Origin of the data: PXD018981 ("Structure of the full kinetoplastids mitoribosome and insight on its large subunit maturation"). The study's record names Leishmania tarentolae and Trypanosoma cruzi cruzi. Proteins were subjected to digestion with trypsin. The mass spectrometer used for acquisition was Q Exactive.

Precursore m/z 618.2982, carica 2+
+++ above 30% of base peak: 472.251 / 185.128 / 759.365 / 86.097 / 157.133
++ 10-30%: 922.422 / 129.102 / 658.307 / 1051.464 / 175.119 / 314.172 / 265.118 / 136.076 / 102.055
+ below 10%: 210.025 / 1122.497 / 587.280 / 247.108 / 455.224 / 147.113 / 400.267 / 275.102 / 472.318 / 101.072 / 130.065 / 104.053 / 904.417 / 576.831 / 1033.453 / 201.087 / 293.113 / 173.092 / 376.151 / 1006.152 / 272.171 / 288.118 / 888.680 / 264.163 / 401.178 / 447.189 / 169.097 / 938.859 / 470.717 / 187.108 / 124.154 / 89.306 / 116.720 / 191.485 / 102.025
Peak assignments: 175.119: y1 +R; 472.251: y4 +PAE; 587.280: y5 +D; 658.307: y6 +A; 759.365: y7 +T; 922.422: y8 +Y; 1051.464: y9 +E; 1122.497: y10 +A; 185.128: b2 +LA; 314.172: b3 +E; 455.224: y4-NH3; 904.417: y8-H2O; 1033.453: y9-H2O; 157.133: a2; 169.097: PA internal; 173.092: TA internal; 201.087: AE internal; 247.108: YT-H2O internal; 265.118: YT internal; 275.102: EY-H2O internal; 288.118: TAD internal; 293.113: EY internal; 86.097: imm(L/I); 102.055: imm(E); 136.076: imm(Y)
Peptide matches: {"LAEYTADPAER": "very strong"}
Calculated mass: 1234.5830 Da
Bonds covered: 8 of 10
Observed mass: 1234.582 Da